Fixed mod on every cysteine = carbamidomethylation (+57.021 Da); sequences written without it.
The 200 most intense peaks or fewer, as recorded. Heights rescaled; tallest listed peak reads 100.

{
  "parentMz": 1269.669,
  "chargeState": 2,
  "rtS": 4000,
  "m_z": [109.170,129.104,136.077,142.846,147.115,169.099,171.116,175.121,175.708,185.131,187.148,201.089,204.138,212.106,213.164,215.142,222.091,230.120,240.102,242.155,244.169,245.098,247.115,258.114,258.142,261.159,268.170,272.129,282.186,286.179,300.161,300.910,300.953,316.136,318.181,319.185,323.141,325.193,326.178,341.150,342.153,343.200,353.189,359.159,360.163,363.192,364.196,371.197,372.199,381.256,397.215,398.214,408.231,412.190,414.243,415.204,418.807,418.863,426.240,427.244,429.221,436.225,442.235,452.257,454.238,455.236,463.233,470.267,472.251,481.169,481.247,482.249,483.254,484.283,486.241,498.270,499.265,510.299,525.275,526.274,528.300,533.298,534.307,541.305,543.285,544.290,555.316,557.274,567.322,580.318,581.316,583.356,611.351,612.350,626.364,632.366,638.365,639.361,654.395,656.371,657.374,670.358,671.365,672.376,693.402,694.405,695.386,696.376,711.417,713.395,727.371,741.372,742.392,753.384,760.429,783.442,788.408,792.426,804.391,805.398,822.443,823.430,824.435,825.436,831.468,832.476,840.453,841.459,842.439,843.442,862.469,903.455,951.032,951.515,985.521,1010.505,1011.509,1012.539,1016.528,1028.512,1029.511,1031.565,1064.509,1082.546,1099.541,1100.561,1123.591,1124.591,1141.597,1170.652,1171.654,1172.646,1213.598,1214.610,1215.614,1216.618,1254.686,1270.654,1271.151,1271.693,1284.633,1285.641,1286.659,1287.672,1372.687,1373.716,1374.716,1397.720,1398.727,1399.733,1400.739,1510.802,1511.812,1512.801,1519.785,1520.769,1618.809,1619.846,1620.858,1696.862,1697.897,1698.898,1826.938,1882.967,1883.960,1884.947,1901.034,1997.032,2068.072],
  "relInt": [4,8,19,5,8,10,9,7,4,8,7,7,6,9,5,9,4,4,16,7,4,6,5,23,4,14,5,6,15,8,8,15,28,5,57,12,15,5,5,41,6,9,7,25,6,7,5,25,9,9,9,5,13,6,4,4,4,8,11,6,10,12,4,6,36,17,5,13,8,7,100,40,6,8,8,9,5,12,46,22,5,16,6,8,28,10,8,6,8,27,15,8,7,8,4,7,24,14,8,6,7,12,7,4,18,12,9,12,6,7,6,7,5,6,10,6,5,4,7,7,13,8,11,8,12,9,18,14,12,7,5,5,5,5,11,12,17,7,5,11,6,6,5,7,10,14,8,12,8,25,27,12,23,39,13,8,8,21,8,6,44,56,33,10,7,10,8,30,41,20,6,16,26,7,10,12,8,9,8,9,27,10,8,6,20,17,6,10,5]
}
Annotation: 147.115 y1 | 204.138 y2 | 261.159 y3 | 318.181 y4 | 481.247 y5 | 580.318 y6 | 693.402 y7 | 822.443 y8 | 985.521 y9 | 1099.541 y10 | 1213.598 y11 | 1284.633 y12 | 1397.720 y13 | 1510.802 y14 | 1696.862 y15 | 1882.967 y17 | 258.114 b2 | 359.159 b3 | 472.251 b4 | 543.285 b5 | 656.371 b6 | 713.395 b7 | 842.439 b8 | 1028.512 b9 | 1141.597 b10 | 1254.686 b11 | 129.104 y1-H2O | 1082.546 y10-NH3 | 240.102 b2-H2O | 341.150 b3-H2O | 454.238 b4-H2O | 525.275 b5-H2O | 638.365 b6-H2O | 695.386 b7-H2O | 696.376 b7-NH3 | 824.435 b8-H2O | 1010.505 b9-H2O | 1011.509 b9-NH3 | 1123.591 b10-H2O | 1124.591 b10-NH3 | 230.120 a2 | 171.116 int. LG | 185.131 int. IA | 187.148 int. TI-CO | 213.164 int. LV | 215.142 int. TI | 268.170 int. TIA-H2O | 286.179 int. TIA | 300.161 int. LGE | 325.193 int. QTI-H2O | 343.200 int. QTI | 371.197 int. ALGE | 429.221 int. EWL | 486.241 int. LGEW | 136.077 Y immonium | 319.185 y4 M+1 | 342.153 b3-H2O M+1 | 360.163 b3 M+1 | 372.199 int. ALGE M+1 | 482.249 y5 M+1 | 483.254 y5 M+2 | 526.274 b5-H2O M+1 | 544.290 b5 M+1 | 581.316 y6 M+1 | 694.405 y7 M+1 | 825.436 b8-H2O M+1 | 843.442 b8 M+1 | 1029.511 b9 M+1 | 1285.641 y12 M+1 | 1398.727 y13 M+1 | 1399.733 y13 M+2 | 1400.739 y13 M+3 | 1511.812 y14 M+1
Call: EQTIALGEWLLANNYELVYGGGK (prob. 99%)
Calculated mass: 2537.2802 Da | Share of listed intensity explained: 54% | Measured neutral mass: 2537.323 Da

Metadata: Conditions of this sample: material: bacterial cells; medium: meat simulation medium; time: exponential growth phase. The protease here was trypsin. The instrument in this experiment was Q Exactive HF-X; ions were fragmented by HCD.